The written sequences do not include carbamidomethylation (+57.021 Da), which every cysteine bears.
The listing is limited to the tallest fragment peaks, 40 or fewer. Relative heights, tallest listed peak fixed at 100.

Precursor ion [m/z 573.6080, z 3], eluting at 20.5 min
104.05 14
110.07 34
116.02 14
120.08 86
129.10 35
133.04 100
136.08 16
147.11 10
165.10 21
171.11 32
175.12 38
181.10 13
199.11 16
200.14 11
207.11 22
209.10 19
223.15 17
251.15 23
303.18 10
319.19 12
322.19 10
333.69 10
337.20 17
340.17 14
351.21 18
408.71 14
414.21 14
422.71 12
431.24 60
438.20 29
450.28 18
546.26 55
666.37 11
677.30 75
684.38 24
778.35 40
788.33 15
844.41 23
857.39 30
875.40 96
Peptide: KAHISFCPTMDQQR
Certainty: near certain, 99%
Other possibilities: none
Theoretical neutral mass: 1717.8028 Da
Error: -0.4 ppm
Intensity explained: 84%
Cleavages seen: 11 of 13
From protein: Inter-alpha-trypsin inhibitor heavy chain H3 (LOC106565822, A0A1S3LD30)
Species: Salmo salar
Neutral mass: 1717.802 Da
Residues the ladder does not order: K1-A2, S5-F6
Peak labels:
104.05: immonium M
110.07: immonium H
120.08: immonium F
133.04: immonium C(cam)
171.11: int. PT-CO
175.12: y1
181.10: int. PT-H2O
199.11: int. PT
200.14: b2
209.10: int. AH
223.15: int. HI-CO
251.15: int. HI
303.18: y2
319.19: b3-H2O
322.19: int. AHI
333.69: b6-H2O^2
337.20: b3
414.21: y3-NH3
422.71: b7^2
431.24: y3
438.20: y7^2
450.28: b4
546.26: y4
666.37: b6-H2O
677.30: y5
684.38: b6
778.35: y6
844.41: b7
857.39: y7-H2O
875.40: y7

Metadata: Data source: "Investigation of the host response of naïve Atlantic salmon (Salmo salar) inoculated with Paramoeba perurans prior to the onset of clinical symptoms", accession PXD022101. The specimen is from Salmo salar. Sample details: material: blood serum. Enzyme used for proteolysis: trypsin. Fragment spectra were generated by HCD and measured on Q Exactive.